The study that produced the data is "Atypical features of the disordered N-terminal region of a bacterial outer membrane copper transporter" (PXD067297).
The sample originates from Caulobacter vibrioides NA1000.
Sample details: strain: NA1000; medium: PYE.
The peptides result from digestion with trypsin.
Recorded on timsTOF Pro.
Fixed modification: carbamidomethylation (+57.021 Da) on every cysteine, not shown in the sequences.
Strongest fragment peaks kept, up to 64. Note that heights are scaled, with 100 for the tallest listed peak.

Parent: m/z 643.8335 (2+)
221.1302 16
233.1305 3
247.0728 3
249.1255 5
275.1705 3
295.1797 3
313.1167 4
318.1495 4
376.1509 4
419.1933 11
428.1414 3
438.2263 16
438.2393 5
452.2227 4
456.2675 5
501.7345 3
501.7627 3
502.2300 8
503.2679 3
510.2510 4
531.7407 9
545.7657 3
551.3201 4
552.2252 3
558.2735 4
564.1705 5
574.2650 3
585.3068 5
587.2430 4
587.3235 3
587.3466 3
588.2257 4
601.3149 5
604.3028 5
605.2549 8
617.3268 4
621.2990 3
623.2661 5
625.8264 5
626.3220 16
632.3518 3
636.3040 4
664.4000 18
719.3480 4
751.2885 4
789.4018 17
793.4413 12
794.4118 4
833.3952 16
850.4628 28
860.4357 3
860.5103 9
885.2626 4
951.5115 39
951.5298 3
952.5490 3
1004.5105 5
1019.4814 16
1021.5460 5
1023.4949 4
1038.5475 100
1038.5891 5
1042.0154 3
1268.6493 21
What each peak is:
221.1302: a2
249.1255: b2
275.1705: y3
318.1495: b3-H2O
419.1933: b4-H2O
438.2393: y4
551.3201: y5
605.2549: b6-H2O
623.2661: b6
664.4000: y6
793.4413: y7
850.4628: y8
951.5115: y9
1038.5475: y10
Sequence: TFSTGEIIYGAK
Reliability: 0.99
Elemental formula: C59H91N13O19; Error: -2.3 ppm; Cleavages seen: 8 of 11; Residues the ladder does not order: T1-F2, G10-K12